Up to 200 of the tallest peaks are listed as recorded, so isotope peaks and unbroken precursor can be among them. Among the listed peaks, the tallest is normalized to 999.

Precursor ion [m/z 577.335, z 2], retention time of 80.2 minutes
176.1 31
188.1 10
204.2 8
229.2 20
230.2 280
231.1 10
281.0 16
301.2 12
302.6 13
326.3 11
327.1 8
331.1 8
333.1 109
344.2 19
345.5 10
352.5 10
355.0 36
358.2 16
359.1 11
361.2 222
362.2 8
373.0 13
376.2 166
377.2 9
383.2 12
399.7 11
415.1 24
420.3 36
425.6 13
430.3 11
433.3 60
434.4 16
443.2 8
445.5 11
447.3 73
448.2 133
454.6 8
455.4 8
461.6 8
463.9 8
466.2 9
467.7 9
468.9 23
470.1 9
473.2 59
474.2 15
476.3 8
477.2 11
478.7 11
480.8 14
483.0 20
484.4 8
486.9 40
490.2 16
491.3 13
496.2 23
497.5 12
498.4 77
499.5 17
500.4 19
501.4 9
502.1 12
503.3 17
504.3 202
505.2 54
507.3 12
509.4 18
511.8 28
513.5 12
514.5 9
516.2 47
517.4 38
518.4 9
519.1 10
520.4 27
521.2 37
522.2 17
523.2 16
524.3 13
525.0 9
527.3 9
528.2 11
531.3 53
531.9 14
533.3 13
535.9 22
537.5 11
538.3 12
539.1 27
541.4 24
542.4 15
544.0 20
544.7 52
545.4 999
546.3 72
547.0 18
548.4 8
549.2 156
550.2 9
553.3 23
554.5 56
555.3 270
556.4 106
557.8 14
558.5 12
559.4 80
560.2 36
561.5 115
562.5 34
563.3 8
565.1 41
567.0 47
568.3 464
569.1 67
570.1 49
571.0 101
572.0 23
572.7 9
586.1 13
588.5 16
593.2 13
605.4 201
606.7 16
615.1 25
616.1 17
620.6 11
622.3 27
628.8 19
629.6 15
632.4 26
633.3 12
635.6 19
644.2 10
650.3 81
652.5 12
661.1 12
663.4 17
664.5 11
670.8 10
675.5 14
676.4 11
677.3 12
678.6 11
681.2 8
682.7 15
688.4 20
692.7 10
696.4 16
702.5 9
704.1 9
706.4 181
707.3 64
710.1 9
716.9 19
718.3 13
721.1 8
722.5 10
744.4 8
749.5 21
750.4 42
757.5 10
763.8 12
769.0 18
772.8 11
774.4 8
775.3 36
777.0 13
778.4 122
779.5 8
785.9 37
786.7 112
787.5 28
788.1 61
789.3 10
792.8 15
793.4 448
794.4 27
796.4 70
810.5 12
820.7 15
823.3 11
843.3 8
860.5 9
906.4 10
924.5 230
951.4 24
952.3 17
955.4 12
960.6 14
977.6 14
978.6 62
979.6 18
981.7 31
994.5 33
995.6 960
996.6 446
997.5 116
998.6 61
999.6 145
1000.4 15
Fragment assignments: 376.2 (y1), 447.3 (y2), 504.3 (y3), 605.4 (y4), 706.4 (y5), 793.4 (y6), 361.2 (b1), 448.2 (b2), 549.2 (b3), 650.3 (b4), 778.4 (b6), 688.4 (y5-H2O), 775.3 (y6-H2O), 531.3 (b3-H2O), 333.1 (a1), 420.3 (a2), 521.2 (a3), 622.3 (a4), 750.4 (a6), 568.3 (p-H2O++), 362.2 (b1 iso1), 377.2 (y1 iso1), 505.2 (y3 iso1), 550.2 (b3 iso1), 779.5 (b6 iso1), 794.4 (y6 iso1)
Rank 1: (+229.16)-MSTTGAK(+229.16)
Confidence: near certain, 99%
Modified residues: a TMT 6/10/11-plex tag on the N-terminus and a TMT 6/10/11-plex tag on K7 | Chemical formula: C43[13C]8H90N10[15N]2O15S | Calculated monoisotopic mass: 1152.6578 Da | Explained intensity: 29% | Source protein: Calpastatin (Cast, P27321) | Organism: Rattus norvegicus | Neutral mass: 1152.655 Da | Order taken from the database: none

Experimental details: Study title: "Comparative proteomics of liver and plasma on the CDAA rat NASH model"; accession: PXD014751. Sample organism: Rattus norvegicus. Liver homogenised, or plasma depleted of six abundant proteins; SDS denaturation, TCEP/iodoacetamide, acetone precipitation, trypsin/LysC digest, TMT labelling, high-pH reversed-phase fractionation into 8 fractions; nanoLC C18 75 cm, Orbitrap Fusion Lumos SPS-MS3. Digestion: trypsin. Precursors were fragmented using CID; instrument: Orbitrap Fusion Lumos. Fragment tolerance: 0.5 m/z.